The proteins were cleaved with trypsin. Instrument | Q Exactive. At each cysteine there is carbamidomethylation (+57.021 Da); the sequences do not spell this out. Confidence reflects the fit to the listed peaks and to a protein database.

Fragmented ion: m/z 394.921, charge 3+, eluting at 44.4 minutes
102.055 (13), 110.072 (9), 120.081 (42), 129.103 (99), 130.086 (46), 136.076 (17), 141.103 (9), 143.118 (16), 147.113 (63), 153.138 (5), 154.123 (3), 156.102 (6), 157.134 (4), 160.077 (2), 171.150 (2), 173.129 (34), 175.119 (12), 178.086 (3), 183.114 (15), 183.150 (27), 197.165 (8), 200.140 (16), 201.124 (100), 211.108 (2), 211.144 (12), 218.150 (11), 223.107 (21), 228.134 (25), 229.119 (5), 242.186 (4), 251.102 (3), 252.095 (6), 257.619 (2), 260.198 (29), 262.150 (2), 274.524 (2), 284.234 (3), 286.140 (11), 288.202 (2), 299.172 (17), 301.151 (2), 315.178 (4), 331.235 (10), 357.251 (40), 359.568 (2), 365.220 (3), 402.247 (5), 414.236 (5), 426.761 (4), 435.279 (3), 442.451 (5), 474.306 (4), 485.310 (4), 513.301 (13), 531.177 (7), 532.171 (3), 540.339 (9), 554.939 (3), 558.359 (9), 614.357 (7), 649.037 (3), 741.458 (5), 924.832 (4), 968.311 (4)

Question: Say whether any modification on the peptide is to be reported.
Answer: None to report.

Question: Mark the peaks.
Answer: {"147.113": "y1 +K", "260.198": "y2 +L", "357.251": "y3 +P", "741.458": "y7", "435.279": "y8 2+ +K", "201.124": "b2 +IS", "614.357": "b6", "129.103": "y1-H2O", "130.086": "y1-NH3", "242.186": "y2-H2O", "426.761": "y8-NH3 2+", "183.114": "b2-H2O", "173.129": "a2", "286.140": "internal GDL", "301.151": "internal KGD", "414.236": "internal IKGD"}

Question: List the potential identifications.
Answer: ISIKGDLVPLK
Confidence: almost certain, 99%
Not ruled out: none